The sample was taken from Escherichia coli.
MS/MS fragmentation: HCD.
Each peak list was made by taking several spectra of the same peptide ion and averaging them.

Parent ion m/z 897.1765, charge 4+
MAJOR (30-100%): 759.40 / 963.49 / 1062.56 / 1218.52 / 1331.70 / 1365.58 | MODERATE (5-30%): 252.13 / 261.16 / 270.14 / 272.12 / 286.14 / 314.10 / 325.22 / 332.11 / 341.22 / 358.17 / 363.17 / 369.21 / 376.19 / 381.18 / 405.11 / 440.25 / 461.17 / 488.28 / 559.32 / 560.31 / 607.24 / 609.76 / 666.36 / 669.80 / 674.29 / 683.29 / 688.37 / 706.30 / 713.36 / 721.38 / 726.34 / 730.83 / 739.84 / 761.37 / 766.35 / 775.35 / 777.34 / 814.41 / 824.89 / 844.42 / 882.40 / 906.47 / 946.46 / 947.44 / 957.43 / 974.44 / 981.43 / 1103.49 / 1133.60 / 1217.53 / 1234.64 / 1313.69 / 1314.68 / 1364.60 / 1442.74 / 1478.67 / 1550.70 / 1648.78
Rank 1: KPVN(+0.98)SWTC(+57.02)EDFLAVDESFQPTAVGFAEALNNK
Probability: 99%
Modified residues: deamidation on N4 and carbamidomethylation on C8; Elemental formula: C160H237N39O53S; Calculated mass: 3584.6770 Da; Intensity explained: 85%; Organism: Escherichia coli; Order taken from the database: K1-V3, S5-W6, E16-Q19, L29-N30, N31-K32
Peak annotations: 252.13 = internal PTA-H2O | 261.16 = y2+ | 270.14 = internal PTA | 272.12 = internal AEA | 286.14 = internal AVD | 314.10 = internal DES-H2O | 325.22 = b3+ | 332.11 = internal DES | 358.17 = y3-NH3+ | 363.17 = internal SFQ | 369.21 = internal PTAV | 376.19 = internal DFL | 405.11 = internal C(+57.02)ED | 440.25 = b4+ | 488.28 = y4+ | 559.32 = y5+ | 560.31 = y5+ 13C | 609.76 = b10++ | 666.36 = y13++ | 674.29 = b11-H2O++ | 683.29 = b11++ | 688.37 = y6+ | 713.36 = b6+ | 721.38 = y14-H2O++ | 730.83 = b12-H2O++ | 739.84 = b12++ | 759.40 = y7+ | 766.35 = b13-H2O++ | 775.35 = b13++ | 814.41 = b7+ | 824.89 = b14++ | 882.40 = b15++ | 906.47 = y8+ | 946.46 = y9-NH3+ | 963.49 = y9+ | 974.44 = b8+ | 981.43 = b17-H2O++ | 1062.56 = y10+ | 1103.49 = b9+ | 1133.60 = y11+ | 1218.52 = b10+ | 1234.64 = y12+ | 1313.69 = y13-H2O+ | 1314.68 = y13-NH3+ | 1331.70 = y13+ | 1365.58 = b11+ | 1442.74 = y14-NH3+ | 1478.67 = b12+ | 1648.78 = b14+